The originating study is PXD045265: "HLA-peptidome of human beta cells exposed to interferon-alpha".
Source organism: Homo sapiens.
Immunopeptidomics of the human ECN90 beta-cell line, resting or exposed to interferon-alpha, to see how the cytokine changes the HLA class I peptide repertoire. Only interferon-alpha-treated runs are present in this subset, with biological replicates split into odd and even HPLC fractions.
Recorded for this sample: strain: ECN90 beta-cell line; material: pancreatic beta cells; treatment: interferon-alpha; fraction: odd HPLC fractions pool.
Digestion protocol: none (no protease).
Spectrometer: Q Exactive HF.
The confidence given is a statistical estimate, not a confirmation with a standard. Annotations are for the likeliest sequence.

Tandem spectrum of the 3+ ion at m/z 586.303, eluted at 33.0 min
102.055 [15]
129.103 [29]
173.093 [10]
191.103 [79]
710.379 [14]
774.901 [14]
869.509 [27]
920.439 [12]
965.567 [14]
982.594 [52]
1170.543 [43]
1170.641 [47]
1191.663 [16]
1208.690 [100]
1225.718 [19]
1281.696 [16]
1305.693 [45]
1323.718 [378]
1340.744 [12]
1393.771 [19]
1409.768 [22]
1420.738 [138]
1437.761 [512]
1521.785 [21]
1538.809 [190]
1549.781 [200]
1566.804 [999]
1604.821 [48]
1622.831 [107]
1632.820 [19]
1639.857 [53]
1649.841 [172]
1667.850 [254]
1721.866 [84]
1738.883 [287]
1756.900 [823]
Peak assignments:
191.103 → y2
869.509 → b7
982.594 → b8
1208.690 → b10
1323.718 → b11
1437.761 → b12
1566.804 → b13
1667.850 → b14
173.093 → y2-H2O
965.567 → b8-NH3
1191.663 → b10-NH3
1420.738 → b12-NH3
710.379 → b12-H2O++
1549.781 → b13-NH3
774.901 → b13-H2O++
1649.841 → b14-H2O
1409.768 → a12
1538.809 → a13
1639.857 → a14
1756.900 → precursor
102.055 → imm E
Suggested sequence: RRARTVELPEDNETA
Estimated probability: 99%
Other candidates: none close
Modifications: none
Chemical formula: C71H121N25O27
Calculated monoisotopic mass: 1755.8864 Da
Matched intensity: 83%
Bond coverage: 7 of 14
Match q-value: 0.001
Organism: Homo sapiens
Precursor neutral mass: 1755.887 Da
Residues the ladder does not order: R1-E7, P9-E10